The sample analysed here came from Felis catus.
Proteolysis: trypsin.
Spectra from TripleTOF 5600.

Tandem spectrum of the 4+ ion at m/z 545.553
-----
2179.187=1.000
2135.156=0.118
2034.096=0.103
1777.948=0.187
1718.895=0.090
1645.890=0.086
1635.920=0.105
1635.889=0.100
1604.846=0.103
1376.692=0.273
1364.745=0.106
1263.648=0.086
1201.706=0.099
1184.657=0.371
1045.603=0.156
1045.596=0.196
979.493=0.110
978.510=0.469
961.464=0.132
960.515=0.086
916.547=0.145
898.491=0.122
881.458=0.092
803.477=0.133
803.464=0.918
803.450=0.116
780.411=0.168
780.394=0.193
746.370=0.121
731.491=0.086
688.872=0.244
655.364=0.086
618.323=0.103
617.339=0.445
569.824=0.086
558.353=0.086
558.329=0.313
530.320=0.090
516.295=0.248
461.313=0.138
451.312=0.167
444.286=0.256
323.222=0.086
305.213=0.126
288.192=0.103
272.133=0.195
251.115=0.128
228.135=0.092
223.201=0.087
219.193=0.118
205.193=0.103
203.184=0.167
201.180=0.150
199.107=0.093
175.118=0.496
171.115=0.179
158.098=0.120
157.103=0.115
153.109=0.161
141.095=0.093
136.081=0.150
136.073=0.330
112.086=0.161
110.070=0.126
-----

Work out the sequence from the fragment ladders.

The precursor at m/z 545.553 with charge 4+ has a neutral mass of 2178.183 Da.

In the y series, reading runs from the C-terminus and begins at water plus a proton (19.018):
y1 175.118: +156.100 = R
y(n) 516.295: +341.177 = a stretch of undetermined residues
y(n) 617.339: +101.044 = T
y(n) 780.394: +163.055 = Y
y(n) 881.458: +101.064 = T
y(n) 978.510: +97.052 = P
y(n) 1263.648: +285.138 = tentatively E + R, or V + W, order unknown
y(n) 1604.846: +341.198 = a stretch of undetermined residues
y(n) 1718.895: +114.049 = N
From the last y ion to the intact peptide (MH+): 460.30 = R with the terminal +304.21

b ions read from the N-terminal end; the starting point is a proton (1.007):
b1 461.313: +460.306 = R with the terminal +304.21
b(n) 803.464: +342.151 = a stretch of undetermined residues
b(n) 916.547: +113.083 = L/I
b(n) 1045.596: +129.049 = E
b(n) 1201.706: +156.110 = R
b(n) 1777.948: +576.242 = a stretch of undetermined residues
Gap between the last b ion and the whole peptide (MH+, less water): 383.23 = a stretch of undetermined residues

Given the precursor mass, the b ion at 803.464 and the y ion at 1604.846 break bonds that are 228.11 apart: tentatively D + L/I, or E + V, or M + P, order unknown
Given the precursor mass, the b ion at 1777.948 and the y ion at 516.295 break bonds that are 114.05 apart: N
Given the precursor mass, the b ion at 1777.948 and the y ion at 175.118 break bonds that are 227.13 apart: tentatively A + R, or L/I + N, or Q + V, order unknown

That gives [iTRAQ8plex]-RN{228.11}LERPTYTN{227.13}R; these steps do not settle the rest. I and L are not distinguished.

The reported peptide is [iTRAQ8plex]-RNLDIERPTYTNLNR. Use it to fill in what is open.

228.11 = LD (calculated 228.111)
227.13 = LN (calculated 227.127)
Whole peptide: calculated 2178.181 Da, measured 2178.183.

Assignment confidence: 0.99
Peak assignments:
112.086 → imm. R-NH3
136.073 → imm. Y
171.115 → int. PT-CO
175.118 → y1
199.107 → int. PT
228.135 → int. NL
272.133 → y2-NH3
305.213 → intact tag
461.313 → b1
516.295 → y4
558.329 → b2-NH3
617.339 → y5
688.872 → y11(2+)
746.370 → y12(2+)
780.394 → y6
803.464 → b4
881.458 → y7
916.547 → b5
961.464 → y8-NH3
978.510 → y8
1045.596 → b6
1184.657 → b7-NH3
1201.706 → b7
1263.648 → y10
1604.846 → y13
1645.890 → b11-H2O
1718.895 → y14
1777.948 → b12
2179.187 → precursor